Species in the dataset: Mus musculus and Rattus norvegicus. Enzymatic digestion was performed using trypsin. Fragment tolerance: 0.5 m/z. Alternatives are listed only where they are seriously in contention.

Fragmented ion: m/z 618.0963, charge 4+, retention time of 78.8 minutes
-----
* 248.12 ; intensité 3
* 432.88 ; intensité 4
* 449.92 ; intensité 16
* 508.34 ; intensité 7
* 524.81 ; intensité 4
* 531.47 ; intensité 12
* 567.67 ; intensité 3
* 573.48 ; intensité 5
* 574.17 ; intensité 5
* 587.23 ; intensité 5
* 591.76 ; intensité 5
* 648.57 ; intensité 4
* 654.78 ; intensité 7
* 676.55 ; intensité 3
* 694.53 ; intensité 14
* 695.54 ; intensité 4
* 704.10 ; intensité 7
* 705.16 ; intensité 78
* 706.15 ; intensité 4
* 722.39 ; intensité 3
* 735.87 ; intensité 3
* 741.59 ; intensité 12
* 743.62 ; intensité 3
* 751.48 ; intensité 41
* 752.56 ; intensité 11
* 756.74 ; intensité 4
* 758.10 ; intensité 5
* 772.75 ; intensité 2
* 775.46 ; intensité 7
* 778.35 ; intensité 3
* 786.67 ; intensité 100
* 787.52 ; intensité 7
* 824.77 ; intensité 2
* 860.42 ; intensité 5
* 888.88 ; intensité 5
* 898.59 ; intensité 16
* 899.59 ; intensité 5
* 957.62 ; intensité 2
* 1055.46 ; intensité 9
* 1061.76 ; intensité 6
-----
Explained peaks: 248.12 (y2 +TK) | 508.34 (y4 +FL) | 694.53 (y5 +W) | 751.48 (y6 +G) | 898.59 (y7 +F) | 449.92 (y7^2) | 1061.76 (y8 +Y) | 531.47 (y8^2) | 648.57 (b11^2) | 705.16 (b12^2 +L) | 786.67 (b13^2 +Y) | 1055.46 (b17^2) | 741.59 (b18^3 +L) | 676.55 (y5-H2O) | 752.56 (y6 iso1) | 899.59 (y7 iso1)
Interpretation: [+57.0215]-LKPGLEKDFLPLYFGWFLTK (confidence 40%); alternatively LK[+57.0215]PGLEKDFLPLYFGWFLTK (confidence 15%); alternatively LKPGLE[+57.0215]KDFLPLYFGWFLTK (confidence 10%)
Too few site-determining ions to place the modification firmly.
Precursor neutral mass: 2468.356 Da